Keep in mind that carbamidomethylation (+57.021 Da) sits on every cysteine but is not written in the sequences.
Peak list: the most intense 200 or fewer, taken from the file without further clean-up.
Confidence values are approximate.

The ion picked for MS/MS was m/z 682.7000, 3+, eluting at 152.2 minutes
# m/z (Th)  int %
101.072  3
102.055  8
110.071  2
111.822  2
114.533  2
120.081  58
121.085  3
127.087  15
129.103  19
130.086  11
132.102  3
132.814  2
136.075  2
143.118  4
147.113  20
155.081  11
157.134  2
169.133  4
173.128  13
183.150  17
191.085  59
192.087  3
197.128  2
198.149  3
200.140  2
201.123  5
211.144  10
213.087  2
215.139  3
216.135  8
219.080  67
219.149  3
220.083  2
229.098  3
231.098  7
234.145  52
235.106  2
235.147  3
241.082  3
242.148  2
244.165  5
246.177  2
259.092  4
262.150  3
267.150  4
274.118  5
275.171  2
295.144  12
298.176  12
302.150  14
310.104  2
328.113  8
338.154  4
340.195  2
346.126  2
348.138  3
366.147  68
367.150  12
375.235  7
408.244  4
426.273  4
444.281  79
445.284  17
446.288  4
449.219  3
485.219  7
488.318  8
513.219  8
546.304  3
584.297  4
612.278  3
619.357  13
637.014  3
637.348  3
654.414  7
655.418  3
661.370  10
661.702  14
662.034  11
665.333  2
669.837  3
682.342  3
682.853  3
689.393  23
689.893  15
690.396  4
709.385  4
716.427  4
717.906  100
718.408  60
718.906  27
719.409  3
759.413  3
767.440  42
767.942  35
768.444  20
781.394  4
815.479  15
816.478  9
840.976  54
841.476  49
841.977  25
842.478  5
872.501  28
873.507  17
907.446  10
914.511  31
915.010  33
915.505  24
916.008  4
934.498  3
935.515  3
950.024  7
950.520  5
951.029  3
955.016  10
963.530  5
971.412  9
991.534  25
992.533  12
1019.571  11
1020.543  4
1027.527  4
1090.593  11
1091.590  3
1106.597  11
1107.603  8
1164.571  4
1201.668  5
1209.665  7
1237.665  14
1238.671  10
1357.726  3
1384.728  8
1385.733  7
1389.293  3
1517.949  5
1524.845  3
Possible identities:
* M(ox)AFFVGPGNRLGEPIPISK, firm
Monoisotopic mass: 2045.0768 Da | Precursor mass error: +0.7 ppm | Matched intensity: 74% | Bonds covered: 10 of 18 | Source protein: Fumarylacetoacetase (FAH, P16930) | Location: 202-220 | Taxon: Homo sapiens | Precursor neutral mass: 2045.078 Da | Residues whose order the peaks leave open: P7-E13, P14-I15, P16-I17
Interpreted peaks: 102.055 [Imm-E], 120.081 [Imm-F], 121.085 [Imm-F 13C], 129.103 [y1-H2O], 130.086 [y1-NH3], 147.113 [y1], 155.081 [b2-CH4SO], 173.128 [internal IS-CO], 183.150 [internal PI-CO], 191.085 [a2], 192.087 [a2 13C], 201.123 [internal IS], 211.144 [internal PI], 216.135 [y2-H2O], 219.080 [b2], 220.083 [b2 13C], 234.145 [y2], 235.147 [y2 13C], 267.150 [internal FF-CO], 295.144 [internal FF], 298.176 [internal PIS], 302.150 [b3-CH4SO], 338.154 [a3], 348.138 [b3-H2O], 366.147 [b3], 367.150 [b3 13C], 426.273 [y4-H2O], 444.281 [y4], 445.284 [y4 13C], 446.288 [y4 13C2], 449.219 [b4-CH4SO], 485.219 [a4], 513.219 [b4], 612.278 [b5], 654.414 [y6], 655.418 [y6 13C], 661.370 [precursor-CH4SO 3+], 661.702 [precursor-CH4SO 3+ 13C], 662.034 [precursor-CH4SO 3+ 13C2], 689.393 [y13 2+], 689.893 [y13 2+ 13C], 690.396 [y13 2+ 13C2], 709.385 [y14-NH3 2+], 717.906 [y14 2+], 718.408 [y14 2+ 13C], 718.906 [y14 2+ 13C2], 719.409 [y14 2+ 13C3], 767.440 [y15 2+], 767.942 [y15 2+ 13C], 768.444 [y15 2+ 13C2], 840.976 [y16 2+], 841.476 [y16 2+ 13C], 841.977 [y16 2+ 13C2], 842.478 [y16 2+ 13C3], 914.511 [y17 2+], 915.010 [y17 2+ 13C], 915.505 [y17 2+ 13C2], 916.008 [y17 2+ 13C3], 950.024 [y18 2+], 950.520 [y18 2+ 13C], 951.029 [y18 2+ 13C2]

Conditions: Taxonomy: Homo sapiens. The sample: method: Q Exactive, LC-MS/MS. Precursors were fragmented using HCD.